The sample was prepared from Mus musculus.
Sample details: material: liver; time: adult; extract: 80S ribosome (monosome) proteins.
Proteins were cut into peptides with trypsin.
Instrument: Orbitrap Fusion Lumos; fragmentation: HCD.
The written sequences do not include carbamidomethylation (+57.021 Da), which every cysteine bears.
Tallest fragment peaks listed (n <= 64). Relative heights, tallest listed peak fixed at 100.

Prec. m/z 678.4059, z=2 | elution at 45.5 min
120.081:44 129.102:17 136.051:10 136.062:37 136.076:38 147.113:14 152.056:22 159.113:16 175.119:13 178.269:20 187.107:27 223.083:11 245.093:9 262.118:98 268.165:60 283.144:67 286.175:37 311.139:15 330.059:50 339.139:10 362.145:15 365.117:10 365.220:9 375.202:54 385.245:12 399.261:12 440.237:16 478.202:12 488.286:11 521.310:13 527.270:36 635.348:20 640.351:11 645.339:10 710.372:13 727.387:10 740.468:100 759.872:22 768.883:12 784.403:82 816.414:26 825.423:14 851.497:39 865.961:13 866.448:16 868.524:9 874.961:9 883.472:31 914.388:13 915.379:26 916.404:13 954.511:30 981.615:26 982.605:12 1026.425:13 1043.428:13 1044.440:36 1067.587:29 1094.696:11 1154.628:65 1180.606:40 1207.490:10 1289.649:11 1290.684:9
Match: FNIIQPGPIKTK
ID confidence: 90%
Lower-ranked matches: none
Mods: none; Formula: C64H106N16O16; Calculated monoisotopic mass: 1354.7973 Da; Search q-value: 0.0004; Protein: 2,4-dienoyl-CoA reductase [(3E)-enoyl-CoA-producing], mitochondrial (Decr1, Q9CQ62); Residues: 235-246; Residues whose order the peaks leave open: F1-N2, P6-T11
Assignments:
* 120.081 = imm. F
* 129.102 = y1-H2O
* 147.113 = y1
* 245.093 = b2-NH3
* 262.118 = b2
* 268.165 = internal-GPI
* 365.220 = internal-PGPI
* 375.202 = b3
* 488.286 = b4
* 740.468 = y7
* 851.497 = y8-NH3
* 868.524 = y8
* 981.615 = y9
* 1094.696 = y10